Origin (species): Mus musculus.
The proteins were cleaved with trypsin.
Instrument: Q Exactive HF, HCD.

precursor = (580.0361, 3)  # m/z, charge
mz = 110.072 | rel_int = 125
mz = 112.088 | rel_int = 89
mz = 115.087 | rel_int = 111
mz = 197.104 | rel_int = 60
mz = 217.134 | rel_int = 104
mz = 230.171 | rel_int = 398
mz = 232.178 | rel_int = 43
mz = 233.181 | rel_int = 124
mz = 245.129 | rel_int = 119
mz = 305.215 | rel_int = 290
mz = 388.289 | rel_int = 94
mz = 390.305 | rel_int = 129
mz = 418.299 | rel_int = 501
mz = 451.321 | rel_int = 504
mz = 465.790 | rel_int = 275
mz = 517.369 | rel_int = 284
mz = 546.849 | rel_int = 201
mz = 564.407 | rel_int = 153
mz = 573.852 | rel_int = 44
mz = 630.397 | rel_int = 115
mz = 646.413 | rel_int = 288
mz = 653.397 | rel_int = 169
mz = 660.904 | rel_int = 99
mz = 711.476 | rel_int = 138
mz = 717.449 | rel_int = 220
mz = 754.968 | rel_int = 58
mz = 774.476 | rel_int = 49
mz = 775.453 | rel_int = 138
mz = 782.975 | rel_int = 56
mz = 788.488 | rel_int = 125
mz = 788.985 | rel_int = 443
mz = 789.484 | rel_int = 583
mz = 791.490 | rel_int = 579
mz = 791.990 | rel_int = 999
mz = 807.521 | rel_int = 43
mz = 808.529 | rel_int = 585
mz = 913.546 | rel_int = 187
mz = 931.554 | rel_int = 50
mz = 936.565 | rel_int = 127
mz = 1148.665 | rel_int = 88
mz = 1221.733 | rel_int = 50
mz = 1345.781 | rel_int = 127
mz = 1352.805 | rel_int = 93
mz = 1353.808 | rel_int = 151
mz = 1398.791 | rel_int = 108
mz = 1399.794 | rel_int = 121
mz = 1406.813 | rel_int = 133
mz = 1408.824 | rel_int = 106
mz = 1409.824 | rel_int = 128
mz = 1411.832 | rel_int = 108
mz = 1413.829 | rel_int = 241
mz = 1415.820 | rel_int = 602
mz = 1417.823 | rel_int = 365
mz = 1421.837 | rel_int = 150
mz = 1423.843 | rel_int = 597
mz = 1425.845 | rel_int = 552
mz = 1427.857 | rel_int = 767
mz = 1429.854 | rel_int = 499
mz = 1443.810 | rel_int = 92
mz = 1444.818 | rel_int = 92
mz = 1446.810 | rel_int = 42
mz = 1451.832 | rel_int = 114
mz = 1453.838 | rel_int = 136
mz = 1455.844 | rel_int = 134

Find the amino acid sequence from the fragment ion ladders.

Precursor: m/z 580.0361; charge: 3+; neutral mass: 1737.086 Da.

From a start of water plus a proton (19.018), the y ions read from the C-terminal end:
y1 451.321: +432.303 = K(+304.21)
y2 564.407: +113.086 = L/I
y3 711.476: +147.069 = F
y4 808.529: +97.053 = P
y? 1221.733: +413.204 = a gap, not read here
Final y -> MH+: 516.36 = a gap consistent with L/I + V, after taking off the terminal +304.21

For the b series, read from the N-terminus and start from a proton (1.007):
b1 418.299: +417.292 = L/I with the terminal +304.21
b2 517.369: +99.070 = V
b3 646.413: +129.044 = E
b4 717.449: +71.036 = A
b5 774.476: +57.027 = G

Between the cleavages of b 774.476 and y 808.529, by the precursor mass: 156.10 = R

The assignment is (tmtpro)-LVEAGRPFIK(tmtpro), and calculation gives its mass as 1737.080 Da. Caveat: nothing in these steps tells L from I.

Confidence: near certain
Explained peaks: y4 808.529; y1 451.321; b1 418.299; whole tag 305.215; b3 646.413; b2 517.369; b6 2+ 465.790; b4 717.449; y7 2+ 546.849; b6-NH3 913.546; y2 564.407; y3 711.476; a1 390.305; y9 2+ 660.904; immonium R-NH3 112.088; y8 1221.733; b5 774.476